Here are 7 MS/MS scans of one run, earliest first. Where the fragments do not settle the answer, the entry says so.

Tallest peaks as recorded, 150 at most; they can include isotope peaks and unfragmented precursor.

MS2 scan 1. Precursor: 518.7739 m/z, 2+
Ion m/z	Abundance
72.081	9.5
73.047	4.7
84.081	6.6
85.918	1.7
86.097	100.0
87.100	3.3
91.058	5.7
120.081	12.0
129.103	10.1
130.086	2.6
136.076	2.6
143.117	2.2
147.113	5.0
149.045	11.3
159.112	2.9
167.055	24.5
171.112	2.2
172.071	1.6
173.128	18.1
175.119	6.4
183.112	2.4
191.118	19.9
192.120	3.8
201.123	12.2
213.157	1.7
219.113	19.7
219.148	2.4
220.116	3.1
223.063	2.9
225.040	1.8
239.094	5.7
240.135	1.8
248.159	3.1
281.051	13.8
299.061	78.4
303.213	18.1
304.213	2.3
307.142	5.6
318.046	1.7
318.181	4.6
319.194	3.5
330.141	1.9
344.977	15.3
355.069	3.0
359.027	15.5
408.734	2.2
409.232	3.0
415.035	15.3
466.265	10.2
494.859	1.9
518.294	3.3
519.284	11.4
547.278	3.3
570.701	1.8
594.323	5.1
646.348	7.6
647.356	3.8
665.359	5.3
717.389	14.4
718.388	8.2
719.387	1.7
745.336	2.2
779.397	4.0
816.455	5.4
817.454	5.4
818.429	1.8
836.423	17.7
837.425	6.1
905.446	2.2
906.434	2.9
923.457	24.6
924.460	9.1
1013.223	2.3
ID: ISGNAQFATK
Confidence: firm
Elemental formula: C45H73N13O15
Theoretical neutral mass: 1035.5349 Da
Intensity explained: 41%
Species: Bacillus atrophaeus
Neutral mass: 1035.533 Da
Peak labels: y1 (147.113) | y2 (248.159) | y3 (319.194) | y4 (466.265) | y5 (594.323) | y6 (665.359) | y7 (779.397) | y8 (836.423) | y9 (923.457) | b2 (201.123) | y1-H2O (129.103) | y1-NH3 (130.086) | y9-H2O (905.446) | y9-NH3 (906.434) | b2-H2O (183.112) | b3-H2O (240.135) | a2 (173.128) | int. SGNA (330.141) | imm(K-NH3) (84.081) | imm(L/I) (86.097) | imm(F) (120.081) | imm(L/I) M+1 (87.100) | y8 M+1 (837.425) | y9 M+1 (924.460)

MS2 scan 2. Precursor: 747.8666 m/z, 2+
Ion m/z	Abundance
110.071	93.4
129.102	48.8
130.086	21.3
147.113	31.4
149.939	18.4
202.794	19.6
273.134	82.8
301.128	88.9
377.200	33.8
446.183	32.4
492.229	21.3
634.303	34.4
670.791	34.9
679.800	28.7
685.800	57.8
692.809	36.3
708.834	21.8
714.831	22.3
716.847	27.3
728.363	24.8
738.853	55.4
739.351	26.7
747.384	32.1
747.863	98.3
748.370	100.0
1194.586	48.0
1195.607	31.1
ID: HYYNIGIAADTEK
Confidence: good
Elemental formula: C67H99N17O22
Theoretical neutral mass: 1493.7151 Da
Intensity explained: 70%
Species: Bacillus atrophaeus
Neutral mass: 1493.719 Da
Peak labels: y1 (147.113) | y3 (377.200) | y4 (492.229) | y6 (634.303) | y11 (1194.586) | b2 (301.128) | y1-H2O (129.102) | y1-NH3 (130.086) | b3-H2O (446.183) | a2 (273.134) | prec-H2O^2 (738.853) | prec^2 (747.863) | imm(H) (110.071) | prec-H2O^2 M+1 (739.351) | prec^2 M+1 (748.370)

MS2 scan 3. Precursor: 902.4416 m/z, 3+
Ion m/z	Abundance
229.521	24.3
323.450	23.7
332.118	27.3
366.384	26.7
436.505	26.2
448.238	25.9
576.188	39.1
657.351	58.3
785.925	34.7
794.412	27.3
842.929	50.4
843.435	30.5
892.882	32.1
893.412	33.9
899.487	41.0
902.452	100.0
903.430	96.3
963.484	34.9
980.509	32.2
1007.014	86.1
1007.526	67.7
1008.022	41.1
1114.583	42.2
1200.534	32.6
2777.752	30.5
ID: EGYEDVSQLDGGIVTYGKHPEVQGK
Confidence: tentative
Neutral mass: 2704.303 Da
Peak labels: y6 (657.351) | y7 (794.412) | y16^2 (842.929) | y19^2 (1007.014) | b3-H2O (332.118) | b5-H2O (576.188) | y16^2 M+1 (843.435)

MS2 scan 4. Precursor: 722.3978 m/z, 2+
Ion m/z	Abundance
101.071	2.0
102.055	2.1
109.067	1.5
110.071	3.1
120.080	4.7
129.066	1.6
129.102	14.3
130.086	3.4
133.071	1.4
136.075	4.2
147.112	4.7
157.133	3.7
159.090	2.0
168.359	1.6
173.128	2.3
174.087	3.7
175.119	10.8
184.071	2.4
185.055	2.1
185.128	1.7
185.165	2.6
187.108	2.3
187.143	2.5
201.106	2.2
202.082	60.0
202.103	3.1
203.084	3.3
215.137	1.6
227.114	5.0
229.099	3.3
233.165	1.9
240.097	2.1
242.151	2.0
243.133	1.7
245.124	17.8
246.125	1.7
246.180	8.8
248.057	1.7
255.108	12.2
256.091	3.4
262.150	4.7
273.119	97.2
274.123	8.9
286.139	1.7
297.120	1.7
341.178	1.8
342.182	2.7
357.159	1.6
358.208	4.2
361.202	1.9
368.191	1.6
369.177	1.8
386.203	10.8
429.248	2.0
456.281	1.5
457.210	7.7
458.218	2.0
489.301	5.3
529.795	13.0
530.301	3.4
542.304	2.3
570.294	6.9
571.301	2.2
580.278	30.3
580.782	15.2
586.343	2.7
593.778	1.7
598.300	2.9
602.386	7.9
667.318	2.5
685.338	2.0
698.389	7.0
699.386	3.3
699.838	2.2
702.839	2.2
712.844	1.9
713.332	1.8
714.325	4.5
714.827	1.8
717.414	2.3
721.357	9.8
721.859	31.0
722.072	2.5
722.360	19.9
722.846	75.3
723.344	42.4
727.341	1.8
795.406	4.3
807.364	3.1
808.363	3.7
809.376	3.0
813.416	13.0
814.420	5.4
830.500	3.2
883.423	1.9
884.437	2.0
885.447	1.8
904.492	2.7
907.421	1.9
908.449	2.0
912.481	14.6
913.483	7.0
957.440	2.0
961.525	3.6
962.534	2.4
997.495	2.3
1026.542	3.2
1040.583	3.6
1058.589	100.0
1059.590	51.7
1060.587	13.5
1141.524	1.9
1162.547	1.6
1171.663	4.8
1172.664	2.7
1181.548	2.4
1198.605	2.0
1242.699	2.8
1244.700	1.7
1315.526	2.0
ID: NSAIPMLDLKDVK
Confidence: firm
Elemental formula: C63H110N16O20S
Theoretical neutral mass: 1442.7803 Da
Intensity explained: 56%
Species: Bacillus atrophaeus
Neutral mass: 1442.781 Da
Peak labels: y1 (147.112) | y2 (246.180) | y3 (361.202) | y4 (489.301) | y5 (602.386) | y6 (717.414) | y7 (830.500) | y8 (961.525) | y9 (1058.589) | y9^2 (529.795) | y10 (1171.663) | y10^2 (586.343) | y11 (1242.699) | b2 (202.082) | b3 (273.119) | b4 (386.203) | b10^2 (542.304) | b11 (1198.605) | y1-H2O (129.102) | y1-NH3 (130.086) | y9-H2O (1040.583) | b2-H2O (184.071) | b2-NH3 (185.055) | b3-H2O (255.108) | b3-NH3 (256.091) | b4-H2O (368.191) | b4-NH3 (369.177) | a2 (174.087) | a3 (245.124) | a4 (358.208) | int. AI-CO (157.133) | int. AI (185.128) | int. PM-CO (201.106) | int. PM (229.099) | int. IPM (342.182) | int. LKDV (456.281) | int. PMLD (457.210) | int. PMLDL (570.294) | int. PMLDLK (698.389) | b2 M+1 (203.084) | a3 M+1 (246.125) | b3 M+1 (274.123) | int. PMLD M+1 (458.218) | y9^2 M+1 (530.301) | int. PMLDL M+1 (571.301) | int. PMLDLK M+1 (699.386) | y8 M+1 (962.534) | y9 M+1 (1059.590) | y9 M+2 (1060.587) | y10 M+1 (1172.664)
Probable second peptide in the scan: LGDFREEFFER, 2+, precursor 722.85. Ions: y1 (175.119) | b3 (286.139) | y4 (598.300) | y5 (727.341) | b9 (1141.524)

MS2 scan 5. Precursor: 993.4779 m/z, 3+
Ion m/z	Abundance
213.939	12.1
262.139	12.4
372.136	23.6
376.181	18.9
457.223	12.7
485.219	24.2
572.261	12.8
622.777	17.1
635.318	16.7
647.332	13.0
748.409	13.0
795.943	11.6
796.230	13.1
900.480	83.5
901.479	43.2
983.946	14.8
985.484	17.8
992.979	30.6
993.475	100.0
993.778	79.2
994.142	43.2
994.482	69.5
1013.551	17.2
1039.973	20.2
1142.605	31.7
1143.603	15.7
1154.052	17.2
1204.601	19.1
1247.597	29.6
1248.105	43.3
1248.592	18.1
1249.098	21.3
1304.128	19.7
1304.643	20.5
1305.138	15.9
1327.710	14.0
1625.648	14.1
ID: M(+15.99)SHISTGGGASLEFMEGKELPGVSALNDK
Confidence: good
Elemental formula: C126H204N34O45S2
Theoretical neutral mass: 2977.4161 Da
Intensity explained: 55%
Species: Bacillus atrophaeus
Neutral mass: 2977.412 Da
Peak labels: y2 (262.139) | y3 (376.181) | y6 (647.332) | y9 (900.480) | y10 (1013.551) | y11 (1142.605) | y13 (1327.710) | y25^2 (1247.597) | y26^2 (1304.128) | b3 (372.136) | b4 (485.219) | b5 (572.261) | b13^2 (622.777) | b20^2 (1039.973) | a4 (457.223) | prec^3 (993.475) | y9 M+1 (901.479) | y11 M+1 (1143.603) | y25^2 M+1 (1248.105)

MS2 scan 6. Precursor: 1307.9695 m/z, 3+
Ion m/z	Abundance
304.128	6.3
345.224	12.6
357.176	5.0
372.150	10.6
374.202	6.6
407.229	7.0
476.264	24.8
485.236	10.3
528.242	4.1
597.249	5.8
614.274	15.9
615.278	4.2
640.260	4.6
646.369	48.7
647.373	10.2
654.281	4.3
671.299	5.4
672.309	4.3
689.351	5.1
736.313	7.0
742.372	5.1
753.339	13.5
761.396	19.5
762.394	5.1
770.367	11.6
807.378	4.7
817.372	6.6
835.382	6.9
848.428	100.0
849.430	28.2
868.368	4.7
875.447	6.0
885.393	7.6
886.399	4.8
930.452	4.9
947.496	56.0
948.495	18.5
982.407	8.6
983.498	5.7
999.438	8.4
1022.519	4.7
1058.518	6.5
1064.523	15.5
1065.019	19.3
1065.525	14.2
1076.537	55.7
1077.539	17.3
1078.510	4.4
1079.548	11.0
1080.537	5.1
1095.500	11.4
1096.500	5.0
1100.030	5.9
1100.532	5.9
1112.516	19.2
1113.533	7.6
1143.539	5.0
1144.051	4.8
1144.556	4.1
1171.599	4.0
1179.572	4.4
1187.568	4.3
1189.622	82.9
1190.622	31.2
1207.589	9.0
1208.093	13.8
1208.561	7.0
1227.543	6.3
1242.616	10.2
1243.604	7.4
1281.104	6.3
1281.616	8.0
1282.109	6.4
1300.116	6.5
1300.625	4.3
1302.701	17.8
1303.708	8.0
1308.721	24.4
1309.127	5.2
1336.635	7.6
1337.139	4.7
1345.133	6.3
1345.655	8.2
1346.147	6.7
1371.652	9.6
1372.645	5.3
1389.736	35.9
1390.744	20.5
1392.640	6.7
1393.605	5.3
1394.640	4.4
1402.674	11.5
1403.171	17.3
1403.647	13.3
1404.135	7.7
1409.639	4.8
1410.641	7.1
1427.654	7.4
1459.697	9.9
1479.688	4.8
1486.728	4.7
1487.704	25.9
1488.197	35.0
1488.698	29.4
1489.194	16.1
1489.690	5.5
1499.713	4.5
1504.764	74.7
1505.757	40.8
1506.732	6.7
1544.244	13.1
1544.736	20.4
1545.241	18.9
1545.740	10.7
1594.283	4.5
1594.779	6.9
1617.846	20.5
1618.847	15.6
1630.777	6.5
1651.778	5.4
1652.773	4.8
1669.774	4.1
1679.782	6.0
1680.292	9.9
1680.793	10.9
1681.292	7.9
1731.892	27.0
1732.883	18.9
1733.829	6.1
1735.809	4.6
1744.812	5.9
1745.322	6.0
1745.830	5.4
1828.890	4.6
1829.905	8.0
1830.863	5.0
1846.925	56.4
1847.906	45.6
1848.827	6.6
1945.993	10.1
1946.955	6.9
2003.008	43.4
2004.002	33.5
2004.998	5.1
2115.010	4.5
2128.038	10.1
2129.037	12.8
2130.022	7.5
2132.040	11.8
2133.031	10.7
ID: YTGLEGDVLGIDQFGASAPGETIMKEYGFSVSNVVDR
Confidence: good
Elemental formula: C173H265N43O59S
Theoretical neutral mass: 3920.8778 Da
Intensity explained: 25%
Species: Bacillus atrophaeus
Neutral mass: 3920.887 Da
Peak labels: y6 (689.351) | y8 (875.447) | y9 (1022.519) | y10 (1079.548) | y11 (1242.616) | y12 (1371.652) | y13 (1499.713) | y14 (1630.777) | y19 (2128.038) | y19^2 (1064.523) | y20^2 (1100.030) | y21^2 (1143.539) | y23^2 (1207.589) | y24^2 (1281.104) | y25^2 (1345.133) | y26^2 (1402.674) | y28^2 (1487.704) | y29^2 (1544.244) | y32^2 (1679.782) | b7 (736.313) | b8 (835.382) | y14-NH3^2 (807.378) | y25-NH3^2 (1336.635) | y33-NH3^2 (1735.809) | b3-H2O (304.128) | b8-H2O (817.372) | b9-H2O (930.452) | b32-H2O^2 (1651.778) | y19^2 M+1 (1065.019) | y19^2 M+2 (1065.525) | y20^2 M+1 (1100.532) | y21^2 M+1 (1144.051) | y21^2 M+2 (1144.556) | y23^2 M+1 (1208.093) | y24^2 M+1 (1281.616) | y24^2 M+2 (1282.109) | y25-NH3^2 M+1 (1337.139) | y12 M+1 (1372.645) | y26^2 M+1 (1403.171) | y28^2 M+1 (1488.197) | y28^2 M+2 (1488.698) | y28^2 M+3 (1489.194) | y29^2 M+1 (1544.736) | y29^2 M+2 (1545.241) | y29^2 M+3 (1545.740) | y32^2 M+1 (1680.292) | y32^2 M+2 (1680.793) | y32^2 M+3 (1681.292) | y19 M+1 (2129.037)
Probable second peptide in the scan: IENQEGVDNIDSILEVSDGLMVAR, 2+, precursor 1308.64. Ions: y3 (345.224) | b3 (357.176) | y4 (476.264) | b5 (614.274) | y6 (646.369) | b6 (671.299) | y7 (761.396) | b7 (770.367) | y8 (848.428) | b8 (885.393) | y9 (947.496) | y10 (1076.537) | b10 (1112.516) | y11 (1189.622) | b11 (1227.543) | y12 (1302.701) | y13 (1389.736) | b13 (1427.654) | y14 (1504.764) | y15 (1617.846) | b15 (1669.774) | y16 (1731.892) | y19 (2003.008) | y20 (2132.040)

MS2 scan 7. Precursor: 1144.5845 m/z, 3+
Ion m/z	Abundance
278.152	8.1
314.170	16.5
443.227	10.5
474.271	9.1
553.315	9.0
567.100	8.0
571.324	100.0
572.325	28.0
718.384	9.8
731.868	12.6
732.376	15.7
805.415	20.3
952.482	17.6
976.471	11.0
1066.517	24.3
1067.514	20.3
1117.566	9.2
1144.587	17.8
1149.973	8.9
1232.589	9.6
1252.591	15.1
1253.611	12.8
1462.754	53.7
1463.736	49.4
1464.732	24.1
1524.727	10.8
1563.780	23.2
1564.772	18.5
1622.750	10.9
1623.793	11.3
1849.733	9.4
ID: LAELSDQFAAADKYVFVTPLWNFSFPPVMK
Confidence: good
Elemental formula: C165H239N35O43S
Theoretical neutral mass: 3430.7312 Da
Intensity explained: 70%
Species: Bacillus atrophaeus
Neutral mass: 3430.732 Da
Peak labels: y2 (278.152) | y4 (474.271) | y5 (571.324) | y6 (718.384) | y7 (805.415) | y8 (952.482) | y9 (1066.517) | y10 (1252.591) | y12 (1462.754) | y12^2 (731.868) | y13 (1563.780) | b3 (314.170) | b11 (1117.566) | b12 (1232.589) | b18-H2O^2 (976.471) | y5 M+1 (572.325) | y12^2 M+1 (732.376) | y9 M+1 (1067.514) | y13 M+1 (1564.772)

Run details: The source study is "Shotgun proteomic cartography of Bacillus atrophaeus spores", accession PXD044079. The sample derives from Bacillus atrophaeus ATCC 9372. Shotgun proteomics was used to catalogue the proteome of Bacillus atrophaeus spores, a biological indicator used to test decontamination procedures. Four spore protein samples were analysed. Spore proteins briefly migrated on SDS-PAGE, excised as a single band, trypsin digested, and analysed by LC-MS/MS on a Q Exactive HF. The sample: strain: ATCC 9372; material: spores; extract: SDS-PAGE single band, trypsin digest. The digesting enzyme was trypsin. For these measurements the instrument was Q Exactive HF.